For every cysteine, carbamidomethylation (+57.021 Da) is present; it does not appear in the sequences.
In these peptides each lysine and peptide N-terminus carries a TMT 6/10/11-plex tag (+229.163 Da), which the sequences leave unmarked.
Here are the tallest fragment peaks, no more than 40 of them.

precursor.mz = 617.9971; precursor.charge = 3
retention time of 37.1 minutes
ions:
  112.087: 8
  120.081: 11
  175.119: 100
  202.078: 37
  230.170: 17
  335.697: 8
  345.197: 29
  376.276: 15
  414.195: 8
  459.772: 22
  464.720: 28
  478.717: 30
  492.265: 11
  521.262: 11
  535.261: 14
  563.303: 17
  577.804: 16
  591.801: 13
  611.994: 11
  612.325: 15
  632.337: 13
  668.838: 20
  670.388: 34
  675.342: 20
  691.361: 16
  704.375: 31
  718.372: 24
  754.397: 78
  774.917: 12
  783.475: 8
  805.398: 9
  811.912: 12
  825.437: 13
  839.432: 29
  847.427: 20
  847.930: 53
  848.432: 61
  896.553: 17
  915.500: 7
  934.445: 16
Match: DFAQNELLPGVIER + a sodium ion in place of a proton (+21.982 Da) (site open)
Reliability: probable
Measured neutral mass: 1850.969 Da
Fragment assignments:
Imm-R-NH3: 112.087
Imm-F: 120.081
y1: 175.119
whole tag: 230.170
y6²⁺: 335.697
b1: 345.197
b2: 492.265
b3: 563.303
p-H2O³⁺: 611.994
p-NH3³⁺: 612.325
y6: 670.388
b4: 691.361
y13²⁺: 754.397
y7: 783.475
b5: 805.398
y8: 896.553

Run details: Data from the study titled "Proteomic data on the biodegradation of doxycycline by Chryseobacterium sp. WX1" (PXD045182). The sample comes from Chryseobacterium sp. P567. Experimental condition: strain: WX1; material: cells; time: 24 h; medium: doxycycline degradation medium. Protein digestion was performed with trypsin. Fragmentation: HCD; instrument: Orbitrap Exploris 480.